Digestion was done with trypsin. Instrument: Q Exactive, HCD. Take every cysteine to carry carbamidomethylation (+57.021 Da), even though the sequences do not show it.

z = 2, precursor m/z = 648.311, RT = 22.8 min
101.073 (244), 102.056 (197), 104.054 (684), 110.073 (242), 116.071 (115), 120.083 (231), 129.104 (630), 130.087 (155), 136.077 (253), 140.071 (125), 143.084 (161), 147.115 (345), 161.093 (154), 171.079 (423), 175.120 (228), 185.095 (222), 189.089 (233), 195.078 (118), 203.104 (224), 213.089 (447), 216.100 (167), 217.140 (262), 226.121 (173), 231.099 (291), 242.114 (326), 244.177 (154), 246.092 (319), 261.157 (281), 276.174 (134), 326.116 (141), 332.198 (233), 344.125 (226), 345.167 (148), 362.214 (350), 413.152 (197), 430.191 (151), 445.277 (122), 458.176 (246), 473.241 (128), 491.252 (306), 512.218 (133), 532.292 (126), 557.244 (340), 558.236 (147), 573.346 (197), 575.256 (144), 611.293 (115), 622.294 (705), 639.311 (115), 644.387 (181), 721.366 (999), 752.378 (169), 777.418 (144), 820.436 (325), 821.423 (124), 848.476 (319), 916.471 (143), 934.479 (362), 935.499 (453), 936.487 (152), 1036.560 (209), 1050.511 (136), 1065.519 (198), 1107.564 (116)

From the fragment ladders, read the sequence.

The 2+ precursor ion, m/z 648.311, has neutral mass 1294.607 Da.

y ladder from the C-terminus, baseline water + proton = 19.018:
y1 147.115: +128.097 = K
y2 261.157: +114.042 = N
y4 491.252: +230.095 = possibly E + T, or M + V (order not shown)
y5 622.294: +131.042 = M
y6 721.366: +99.072 = V
y7 820.436: +99.070 = V
y8 934.479: +114.043 = N
y9 1065.519: +131.040 = M
Delta mass, final y ion to intact peptide (MH+): 230.10 = possibly E + T, or M + V (order not shown)

Series: b; read from: N-terminus; start: a proton (1.007):
b2 231.099: +230.092 = possibly E + T, or M + V (order not shown)
b 575.256: +344.157 = an unassigned stretch

That gives (230.092 Da)MNVVM(230.095 Da)NK; these steps do not settle the rest.

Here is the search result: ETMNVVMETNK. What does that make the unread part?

ET accounts for the 230.092 gap (calc. 230.090).
ET accounts for the 230.095 gap (calc. 230.090).
Total: 1294.590 Da calculated, 1294.607 Da from the precursor.

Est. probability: 99%
What each peak is:
147.115: y1
261.157: y2
491.252: y4
622.294: y5
721.366: y6
820.436: y7
934.479: y8
1065.519: y9
231.099: b2
575.256: b5
129.104: y1-H2O
130.087: y1-NH3
473.241: y4-H2O
916.471: y8-H2O
213.089: b2-H2O
458.176: b4-H2O
557.244: b5-H2O
102.056: a1
203.104: a2
216.100: int(TN)
246.092: int(MN)
104.054: M immonium